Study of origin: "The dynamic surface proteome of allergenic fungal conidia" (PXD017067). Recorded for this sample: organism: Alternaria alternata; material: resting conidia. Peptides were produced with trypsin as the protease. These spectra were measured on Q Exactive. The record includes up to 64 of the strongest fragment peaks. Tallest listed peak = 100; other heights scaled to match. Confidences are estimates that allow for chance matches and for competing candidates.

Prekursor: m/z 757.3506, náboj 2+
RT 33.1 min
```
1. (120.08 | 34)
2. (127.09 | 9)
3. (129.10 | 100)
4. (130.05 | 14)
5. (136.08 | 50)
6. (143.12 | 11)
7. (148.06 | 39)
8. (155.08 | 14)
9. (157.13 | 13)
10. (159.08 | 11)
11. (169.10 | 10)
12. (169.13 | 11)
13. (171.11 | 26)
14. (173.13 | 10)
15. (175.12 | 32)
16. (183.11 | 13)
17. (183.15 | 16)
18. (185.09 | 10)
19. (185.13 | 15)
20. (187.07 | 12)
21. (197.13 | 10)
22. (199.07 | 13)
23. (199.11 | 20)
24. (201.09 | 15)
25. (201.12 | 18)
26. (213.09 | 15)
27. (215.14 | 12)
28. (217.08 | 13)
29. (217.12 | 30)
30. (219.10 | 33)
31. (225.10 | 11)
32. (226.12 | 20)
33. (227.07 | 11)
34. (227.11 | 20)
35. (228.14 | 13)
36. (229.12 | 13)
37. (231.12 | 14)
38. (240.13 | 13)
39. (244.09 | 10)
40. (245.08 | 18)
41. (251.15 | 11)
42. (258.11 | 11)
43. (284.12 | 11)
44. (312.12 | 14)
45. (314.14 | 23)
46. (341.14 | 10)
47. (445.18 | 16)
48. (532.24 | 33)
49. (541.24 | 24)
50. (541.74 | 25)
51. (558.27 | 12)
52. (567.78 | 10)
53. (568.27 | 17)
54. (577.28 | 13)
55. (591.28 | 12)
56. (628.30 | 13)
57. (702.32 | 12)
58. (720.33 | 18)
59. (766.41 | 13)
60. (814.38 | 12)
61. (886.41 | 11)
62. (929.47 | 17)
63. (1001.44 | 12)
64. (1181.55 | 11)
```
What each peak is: 143.12 [a2], 171.11 [b2], 227.11 [y2], 240.13 [b3-H2O], 314.14 [y3], 445.18 [y4], 558.27 [y5], 628.30 [b7], 886.41 [y8], 1001.44 [y9]
Assignment: LGSGPTDAQEIMSHA
How sure: highly likely, 90%
Other contenders: none
Chemical formula: C62H100N18O24S; Calculated mass: 1512.6879 Da; Intensity explained: 14%; Backbone bonds with an ion: 7 of 14; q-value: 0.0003; Precursor neutral mass: 1512.687 Da; Specificity: one end was not made by the enzyme; Order taken from the database: L1-G2, S3-T6, A8-E10, H14-A15